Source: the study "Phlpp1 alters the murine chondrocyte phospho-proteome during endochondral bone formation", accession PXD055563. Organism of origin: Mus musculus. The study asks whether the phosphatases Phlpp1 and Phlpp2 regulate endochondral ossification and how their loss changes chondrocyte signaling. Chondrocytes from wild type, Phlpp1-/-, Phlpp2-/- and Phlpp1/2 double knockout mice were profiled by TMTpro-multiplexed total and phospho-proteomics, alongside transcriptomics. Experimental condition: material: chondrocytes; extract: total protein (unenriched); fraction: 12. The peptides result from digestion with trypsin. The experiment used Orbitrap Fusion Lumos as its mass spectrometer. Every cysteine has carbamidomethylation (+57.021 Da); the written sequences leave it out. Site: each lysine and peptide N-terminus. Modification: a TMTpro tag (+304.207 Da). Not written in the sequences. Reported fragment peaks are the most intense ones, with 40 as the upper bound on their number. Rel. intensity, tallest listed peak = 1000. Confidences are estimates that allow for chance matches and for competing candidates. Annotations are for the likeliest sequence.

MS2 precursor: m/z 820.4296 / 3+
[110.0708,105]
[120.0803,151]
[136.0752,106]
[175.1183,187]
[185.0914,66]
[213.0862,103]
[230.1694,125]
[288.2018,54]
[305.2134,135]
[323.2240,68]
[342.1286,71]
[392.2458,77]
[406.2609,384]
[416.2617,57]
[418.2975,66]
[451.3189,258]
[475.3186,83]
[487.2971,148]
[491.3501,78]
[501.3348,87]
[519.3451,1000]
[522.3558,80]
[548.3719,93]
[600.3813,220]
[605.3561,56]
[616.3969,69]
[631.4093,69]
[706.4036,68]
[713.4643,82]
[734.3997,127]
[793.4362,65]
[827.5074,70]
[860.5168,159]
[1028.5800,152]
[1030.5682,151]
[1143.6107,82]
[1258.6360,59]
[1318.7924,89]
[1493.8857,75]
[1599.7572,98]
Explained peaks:
m/z 175.1183: y1
m/z 288.2018: y2
m/z 416.2617: y3
m/z 487.2971: y4
m/z 600.3813: y5
m/z 827.5074: y7
m/z 1028.5800: y9
m/z 1143.6107: y10
m/z 1258.6360: y11
m/z 1599.7572: y14
m/z 406.2609: b1
m/z 519.3451: b2
m/z 616.3969: b3
m/z 860.5168: b5
m/z 501.3348: b2-H2O
m/z 491.3501: a2
m/z 185.0914: internal PD-CO
m/z 213.0862: internal PD
m/z 342.1286: internal PDE
m/z 120.0803: imm. F
m/z 305.2134: tag ion
Possible peptides: {"TLPPFPDEDDSNNILAQIR": "confident"}
Mods: only the fixed ones | Formula: C102[13C]7H172N26[15N]2O36 | Precursor error: +0.2 ppm | Intensity explained: 65% | Backbone bonds with an ion: 13 of 18 | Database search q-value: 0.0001 | Protein: Junction-mediating and -regulatory protein (Jmy, Q9QXM1) | Taxon: Mus musculus | Measured neutral mass: 2458.267 Da | Order not fixed by the main ion series: P4-F5, P6-E8, S11-N12, N13-I14